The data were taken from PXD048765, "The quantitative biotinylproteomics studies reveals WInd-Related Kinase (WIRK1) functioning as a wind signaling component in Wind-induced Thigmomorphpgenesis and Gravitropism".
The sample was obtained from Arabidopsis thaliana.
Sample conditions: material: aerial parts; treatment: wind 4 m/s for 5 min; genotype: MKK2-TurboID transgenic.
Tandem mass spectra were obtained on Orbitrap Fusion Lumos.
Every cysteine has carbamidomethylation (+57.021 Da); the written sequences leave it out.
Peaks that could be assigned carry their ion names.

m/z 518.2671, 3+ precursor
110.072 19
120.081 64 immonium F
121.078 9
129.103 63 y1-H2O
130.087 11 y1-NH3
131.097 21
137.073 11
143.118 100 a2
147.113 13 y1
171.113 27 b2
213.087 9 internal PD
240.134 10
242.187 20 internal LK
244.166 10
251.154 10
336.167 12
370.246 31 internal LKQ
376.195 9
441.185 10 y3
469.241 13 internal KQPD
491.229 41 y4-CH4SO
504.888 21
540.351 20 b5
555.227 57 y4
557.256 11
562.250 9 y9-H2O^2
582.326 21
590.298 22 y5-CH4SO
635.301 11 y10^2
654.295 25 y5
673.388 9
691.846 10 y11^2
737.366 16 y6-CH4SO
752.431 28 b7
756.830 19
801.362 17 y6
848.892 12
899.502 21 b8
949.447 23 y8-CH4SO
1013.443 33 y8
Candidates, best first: {"GLLKQPDFVNM(ox)M(ox)K": 0.99}
Mods: oxidation on M11 and oxidation on M12; Elemental formula: C68H113N17O20S2; Calculated mass: 1551.7789 Da; Bonds covered: 8 of 12; Species: Arabidopsis thaliana; Neutral mass: 1551.779 Da; Order not fixed by the main ion series: G1-L2, K4-Q5, P6-D7